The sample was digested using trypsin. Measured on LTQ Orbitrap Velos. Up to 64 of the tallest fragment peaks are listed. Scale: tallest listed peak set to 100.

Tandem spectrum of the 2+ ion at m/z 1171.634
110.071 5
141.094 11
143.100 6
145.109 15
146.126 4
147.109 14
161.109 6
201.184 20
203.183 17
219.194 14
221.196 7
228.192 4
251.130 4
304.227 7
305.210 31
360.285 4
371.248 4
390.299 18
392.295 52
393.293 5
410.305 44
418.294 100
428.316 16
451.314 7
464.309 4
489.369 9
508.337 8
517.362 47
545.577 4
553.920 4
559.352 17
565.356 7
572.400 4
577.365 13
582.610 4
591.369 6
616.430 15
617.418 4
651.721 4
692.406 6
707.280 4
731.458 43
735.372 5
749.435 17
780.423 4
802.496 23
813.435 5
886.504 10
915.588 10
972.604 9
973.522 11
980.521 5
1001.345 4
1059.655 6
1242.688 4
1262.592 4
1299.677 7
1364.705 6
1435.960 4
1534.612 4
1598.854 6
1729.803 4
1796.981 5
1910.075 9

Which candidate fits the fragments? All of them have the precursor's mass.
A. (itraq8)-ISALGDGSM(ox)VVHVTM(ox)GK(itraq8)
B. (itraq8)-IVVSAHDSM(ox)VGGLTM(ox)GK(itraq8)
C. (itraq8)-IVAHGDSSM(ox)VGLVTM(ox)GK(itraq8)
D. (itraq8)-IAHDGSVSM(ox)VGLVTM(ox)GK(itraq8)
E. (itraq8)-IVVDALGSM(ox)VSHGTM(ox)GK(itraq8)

Candidate E. b and y ions matched: 3 for A, 5 for B, 4 for C, 3 for D and 10 for E.

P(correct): 0.99
Matched peaks: 451.314 y1, 508.337 y2, 813.435 y5, 418.294 b1, 517.362 b2, 616.430 b3, 731.458 b4, 802.496 b5, 915.588 b6, 972.604 b7, 886.504 y6-CH4SO, 390.299 a1, 489.369 a2, 110.071 imm H, 305.210 whole tag